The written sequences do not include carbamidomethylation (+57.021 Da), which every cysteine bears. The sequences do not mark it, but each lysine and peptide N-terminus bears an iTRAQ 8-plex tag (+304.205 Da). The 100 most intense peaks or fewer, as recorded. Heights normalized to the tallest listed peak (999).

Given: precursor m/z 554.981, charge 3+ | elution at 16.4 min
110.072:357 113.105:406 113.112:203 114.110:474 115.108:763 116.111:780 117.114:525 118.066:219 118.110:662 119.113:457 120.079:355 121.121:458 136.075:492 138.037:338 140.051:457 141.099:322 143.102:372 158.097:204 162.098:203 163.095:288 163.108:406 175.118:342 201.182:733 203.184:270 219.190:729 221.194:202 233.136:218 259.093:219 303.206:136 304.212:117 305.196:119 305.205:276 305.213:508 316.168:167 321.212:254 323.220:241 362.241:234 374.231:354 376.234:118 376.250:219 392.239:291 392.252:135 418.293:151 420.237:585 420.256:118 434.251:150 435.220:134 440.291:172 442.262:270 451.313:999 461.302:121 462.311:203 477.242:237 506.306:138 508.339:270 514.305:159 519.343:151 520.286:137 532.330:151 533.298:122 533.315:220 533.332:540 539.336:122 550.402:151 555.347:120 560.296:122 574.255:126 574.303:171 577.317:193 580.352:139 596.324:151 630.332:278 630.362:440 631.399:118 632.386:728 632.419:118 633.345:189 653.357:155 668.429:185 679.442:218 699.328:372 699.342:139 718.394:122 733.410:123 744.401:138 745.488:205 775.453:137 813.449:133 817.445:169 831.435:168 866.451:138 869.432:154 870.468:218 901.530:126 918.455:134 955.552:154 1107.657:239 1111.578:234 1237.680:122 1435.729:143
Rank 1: DIVISSNPSISAR, probability 99%
Modifications: only the fixed ones
Chemical formula: C64[13C]7H123N20[15N]O24
Monoisotopic mass: 1661.9255 Da
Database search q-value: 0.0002
Protein match: Alpha/beta hydrolase fold-3 domain-containing protein (Ahy_A05g025007, A0A445D7E7)
Residues: 54-66
Species: Arachis hypogaea
Neutral mass: 1661.921 Da
Matched peaks:
reporter ion: 113.105
reporter ion: 113.112
reporter ion: 114.110
reporter ion: 115.108
reporter ion: 116.111
reporter ion: 117.114
reporter ion: 118.110
reporter ion: 119.113
reporter ion: 121.121
y1: 175.118
tag ion: 305.213
a1: 392.239
b1: 420.237
y5: 533.298
b2: 533.332
y6: 630.362
b3: 632.386
y7: 744.401
b4: 745.488
y8: 831.435
b6-H2O: 901.530
y9: 918.455

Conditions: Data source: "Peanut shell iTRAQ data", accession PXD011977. The sample comes from Arachis hypogaea. Recorded for this sample: run type: fraction series; material: shell; extract: high-pH reversed-phase peptide fraction; itraq channels: mixed treatment conditions. The digest was prepared with trypsin. Mass spectrometer: TripleTOF 5600.